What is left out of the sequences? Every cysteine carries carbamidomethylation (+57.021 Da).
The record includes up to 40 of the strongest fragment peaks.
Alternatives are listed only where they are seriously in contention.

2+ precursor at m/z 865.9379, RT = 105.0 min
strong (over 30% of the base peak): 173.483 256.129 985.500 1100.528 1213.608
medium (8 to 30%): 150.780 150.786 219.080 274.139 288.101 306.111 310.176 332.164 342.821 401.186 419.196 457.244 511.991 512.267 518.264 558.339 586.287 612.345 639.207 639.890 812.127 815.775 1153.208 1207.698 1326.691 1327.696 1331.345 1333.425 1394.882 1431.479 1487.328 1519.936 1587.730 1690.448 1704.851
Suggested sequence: VSSMLLDGQTLEFYK
Confidence in the match: 0.99
Other possibilities: none
Modified residues: none | Elemental formula: C78H123N17O25S | Theoretical neutral mass: 1729.8597 Da | Matched intensity: 48% | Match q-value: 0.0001 | Organism: Chlamydomonas reinhardtii | Neutral mass: 1729.861 Da | Order not shown by the fragments: V1-S3, G8-L11, Y14-K15
Ions assigned: 256.13 [b3-H2O]; 274.14 [b3]; 288.10 [internal-SSM-H2O]; 306.11 [internal-SSM]; 310.18 [y2]; 332.16 [internal-SML]; 419.20 [internal-SSML]; 457.24 [y3]; 518.26 [b5]; 586.29 [y4]; 985.50 [y8]; 1100.53 [y9]; 1213.61 [y10]; 1326.69 [y11]; 1327.70 [y11 isotope]

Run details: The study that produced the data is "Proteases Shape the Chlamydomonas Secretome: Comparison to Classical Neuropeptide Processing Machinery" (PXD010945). The sample was prepared from Chlamydomonas reinhardtii. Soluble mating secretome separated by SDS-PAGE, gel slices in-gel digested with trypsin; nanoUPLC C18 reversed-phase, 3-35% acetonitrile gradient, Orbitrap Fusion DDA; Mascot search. Recorded for this sample: material: soluble secretome of mating gametes; extract: SDS-PAGE gel slice, tryptic digest. Digestion of the proteins employed trypsin. Spectra were acquired by HCD fragmentation; the instrument was Orbitrap Fusion.